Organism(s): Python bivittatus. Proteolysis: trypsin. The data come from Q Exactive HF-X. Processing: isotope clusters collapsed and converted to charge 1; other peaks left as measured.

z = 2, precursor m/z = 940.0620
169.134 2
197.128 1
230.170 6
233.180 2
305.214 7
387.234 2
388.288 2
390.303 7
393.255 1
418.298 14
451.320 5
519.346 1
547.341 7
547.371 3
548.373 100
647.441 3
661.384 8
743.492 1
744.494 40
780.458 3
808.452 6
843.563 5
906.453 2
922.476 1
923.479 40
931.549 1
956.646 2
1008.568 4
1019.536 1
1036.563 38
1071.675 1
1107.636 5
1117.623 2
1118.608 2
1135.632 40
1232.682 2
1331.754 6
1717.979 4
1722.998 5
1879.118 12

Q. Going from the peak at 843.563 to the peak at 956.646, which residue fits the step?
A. Gap of 113.083 observed, consistent with residue mass 113.084 for leucine or isoleucine (L/I).

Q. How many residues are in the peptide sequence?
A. Peptide length = 11 residues.

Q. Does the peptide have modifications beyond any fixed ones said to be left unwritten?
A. Yes, specifically a TMTpro tag on the N-terminus and a TMTpro tag on K11.

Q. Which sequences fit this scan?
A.
1. (tmtpro)-IENFDLVPVPK(tmtpro)	0.99

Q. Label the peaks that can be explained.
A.
| m/z | ion |
|---|---|
| 169.134 | int(VP-28) |
| 197.128 | int(VP) |
| 305.214 | intact tag |
| 390.303 | a1 |
| 418.298 | b1 |
| 451.320 | y1 |
| 519.346 | a2 |
| 547.341 | b2 |
| 548.373 | y2 |
| 647.441 | y3 |
| 661.384 | b3 |
| 744.494 | y4 |
| 780.458 | a4 |
| 808.452 | b4 |
| 843.563 | y5 |
| 906.453 | b5-17 |
| 923.479 | b5 |
| 931.549 | precursor-17^2 |
| 956.646 | y6 |
| 1008.568 | a6 |
| 1019.536 | b6-17 |
| 1036.563 | b6 |
| 1071.675 | y7 |
| 1107.636 | a7 |
| 1117.623 | b7-18 |
| 1118.608 | b7-17 |
| 1135.632 | b7 |
| 1232.682 | b8 |
| 1331.754 | b9 |
| 1879.118 | precursor |

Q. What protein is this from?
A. Gelsolin (GSN, A0A9F2QAA5), residues 53 to 63.

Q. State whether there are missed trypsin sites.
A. No.